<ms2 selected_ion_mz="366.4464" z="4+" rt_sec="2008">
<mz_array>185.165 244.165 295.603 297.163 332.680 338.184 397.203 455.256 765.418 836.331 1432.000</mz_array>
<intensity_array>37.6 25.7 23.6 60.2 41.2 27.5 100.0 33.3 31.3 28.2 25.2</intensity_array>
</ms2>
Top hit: LREHGAEVPTEPK
Confidence in the match: 0.90
Alternative assignments: none
Monoisotopic mass: 1461.7576 Da
Explained intensity: 52%
Backbone bonds with an ion: 4 of 12
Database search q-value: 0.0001
Observed mass: 1461.756 Da
Order taken from the database: L1-G5, V8-E11, P12-K13
Explained peaks:
  397.203 b_7^2
  297.163 b_5^2
  332.680 b_6^2
  244.165 y_2

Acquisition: The origin of the sample is Mus musculus. Digestion of the proteins employed trypsin. The spectra come from Orbitrap Exploris 480, and fragmentation was by HCD.